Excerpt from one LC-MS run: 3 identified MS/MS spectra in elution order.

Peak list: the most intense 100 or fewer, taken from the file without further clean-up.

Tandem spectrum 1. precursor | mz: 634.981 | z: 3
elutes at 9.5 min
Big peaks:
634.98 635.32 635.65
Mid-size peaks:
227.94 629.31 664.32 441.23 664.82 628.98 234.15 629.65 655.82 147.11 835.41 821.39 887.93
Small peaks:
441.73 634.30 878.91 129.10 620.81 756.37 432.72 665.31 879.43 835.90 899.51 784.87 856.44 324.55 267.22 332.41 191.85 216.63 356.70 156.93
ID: RVQRPEDASGGSSPSGTSK 90%
Theoretical neutral mass: 1901.9191 Da; Matched intensity: 78%; Neutral mass: 1901.921 Da
Assigned peaks: 129.10 = y_1-H2O, 147.11 = y_1, 234.15 = y_2, 432.72 = b_7-NH3++, 441.23 = b_7++, 620.81 = b_12++, 628.98 = p-H2O+++, 629.31 = p-H2O+++ isotope, 629.65 = p-H2O+++ 2nd isotope, 634.98 = p+++, 635.32 = p+++ isotope, 635.65 = p+++ 2nd isotope, 664.32 = b_13++, 664.82 = b_13++ isotope, 756.37 = b_15++, 784.87 = b_16++, 835.41 = b_17++, 835.90 = b_17++ isotope, 878.91 = b_18++

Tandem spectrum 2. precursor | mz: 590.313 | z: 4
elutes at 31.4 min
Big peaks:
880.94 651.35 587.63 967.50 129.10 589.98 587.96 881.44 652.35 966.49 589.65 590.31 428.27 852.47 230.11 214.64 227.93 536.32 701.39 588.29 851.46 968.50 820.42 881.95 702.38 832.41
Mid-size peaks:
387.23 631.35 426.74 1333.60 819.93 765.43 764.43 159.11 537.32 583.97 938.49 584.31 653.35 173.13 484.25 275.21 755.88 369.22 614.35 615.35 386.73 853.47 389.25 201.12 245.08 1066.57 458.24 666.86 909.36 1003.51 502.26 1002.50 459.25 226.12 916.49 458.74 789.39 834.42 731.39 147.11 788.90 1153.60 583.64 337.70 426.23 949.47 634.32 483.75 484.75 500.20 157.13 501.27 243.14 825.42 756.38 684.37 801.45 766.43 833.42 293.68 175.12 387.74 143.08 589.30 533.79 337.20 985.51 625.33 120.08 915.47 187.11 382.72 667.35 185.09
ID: AAISAALPSDEAPKGPGAGPGDPRR 99%
Theoretical neutral mass: 2357.2088 Da; Matched intensity: 31%; Protein's organism: Heterocephalus glaber; Neutral mass: 2357.223 Da
Assigned peaks: 143.08 = b_2, 175.12 = y_1, 214.64 = y_3++, 226.12 = int PGA, 230.11 = int SAA, 426.23 = int EAPK, 428.27 = y_3, 500.20 = int PSDEA, 587.63 = y_18+++, 587.96 = y_18+++ isotope, 588.29 = y_18+++ 2nd isotope, 590.31 = p++++, 625.33 = y_19+++, 631.35 = y_13++, 666.86 = y_14++, 731.39 = y_15++, 764.43 = b_9-H2O, 788.90 = y_16++, 825.42 = y_8, 832.41 = y_17++, 880.94 = y_18++, 881.44 = y_18++ isotope, 881.95 = y_18++ 2nd isotope

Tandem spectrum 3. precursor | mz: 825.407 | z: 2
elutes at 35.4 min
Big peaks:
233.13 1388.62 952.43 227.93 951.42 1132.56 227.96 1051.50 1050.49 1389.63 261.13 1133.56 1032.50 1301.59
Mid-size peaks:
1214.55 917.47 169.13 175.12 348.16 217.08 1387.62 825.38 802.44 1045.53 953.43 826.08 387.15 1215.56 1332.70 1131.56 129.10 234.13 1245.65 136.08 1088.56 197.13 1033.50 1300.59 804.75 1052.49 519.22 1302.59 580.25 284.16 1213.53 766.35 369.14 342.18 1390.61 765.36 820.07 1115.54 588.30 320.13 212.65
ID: SETSLSQDTLNGELR 98%
Theoretical neutral mass: 1648.7904 Da; Matched intensity: 20%; Neutral mass: 1648.799 Da
Assigned peaks: 175.12 = y_1, 217.08 = b_2, 387.15 = b_4-H2O, 588.30 = y_5, 802.44 = y_7, 917.47 = y_8, 1045.53 = y_9, 1115.54 = y_10-NH3, 1132.56 = y_10, 1133.56 = y_10 isotope, 1245.65 = y_11, 1332.70 = y_12
Another precursor seems to contribute: M(ox)ISSYVGENAEFER, 2+, precursor 824.37. Ions: 261.13 = b_2, 348.16 = b_3, 951.42 = y_8, 1050.49 = y_9, 1300.59 = y_11

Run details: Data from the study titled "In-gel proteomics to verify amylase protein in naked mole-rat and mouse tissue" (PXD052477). Species in the dataset: Mus musculus and Heterocephalus glaber. Sample conditions: extract: in-gel tryptic digest. Cleavage enzyme: trypsin. Mass spectrometer: Orbitrap Exploris 480. Fragmentation method: HCD.